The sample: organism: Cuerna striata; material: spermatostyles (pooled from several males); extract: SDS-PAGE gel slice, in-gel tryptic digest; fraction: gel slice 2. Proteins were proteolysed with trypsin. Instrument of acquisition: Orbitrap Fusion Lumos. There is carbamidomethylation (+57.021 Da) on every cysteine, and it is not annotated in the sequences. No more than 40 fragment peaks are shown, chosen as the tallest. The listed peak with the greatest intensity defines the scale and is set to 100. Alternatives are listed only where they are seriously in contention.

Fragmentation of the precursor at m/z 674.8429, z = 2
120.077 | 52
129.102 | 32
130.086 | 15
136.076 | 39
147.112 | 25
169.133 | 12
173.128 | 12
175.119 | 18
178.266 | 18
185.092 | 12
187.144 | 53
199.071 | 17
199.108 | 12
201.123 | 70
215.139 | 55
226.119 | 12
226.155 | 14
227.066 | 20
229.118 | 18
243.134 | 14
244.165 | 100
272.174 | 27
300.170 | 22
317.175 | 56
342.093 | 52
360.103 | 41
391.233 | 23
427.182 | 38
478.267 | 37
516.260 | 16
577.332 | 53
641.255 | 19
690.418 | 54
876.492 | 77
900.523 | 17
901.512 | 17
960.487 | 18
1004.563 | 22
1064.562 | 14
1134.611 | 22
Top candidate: EDDIWIVSFPK
ID confidence: 0.99
PTMs: none
Theoretical neutral mass: 1347.6711 Da
Error: +0.1 ppm
Intensity explained: 56%
Backbone bonds with an ion: 8 of 10
Order not shown by the fragments: E1-D3
Ions assigned:
147.112 → y1+
244.165 → y2+
391.233 → y3+
478.267 → y4+
577.332 → y5+
690.418 → y6+
876.492 → y7+
360.103 → b3+
129.102 → y1-H2O+
130.086 → y1-NH3+
226.155 → y2-H2O+
227.066 → b2-H2O+
342.093 → b3-H2O+
641.255 → b5-H2O+
201.123 → DI-CO internal
229.118 → DI internal
272.174 → IW-CO internal
300.170 → IW internal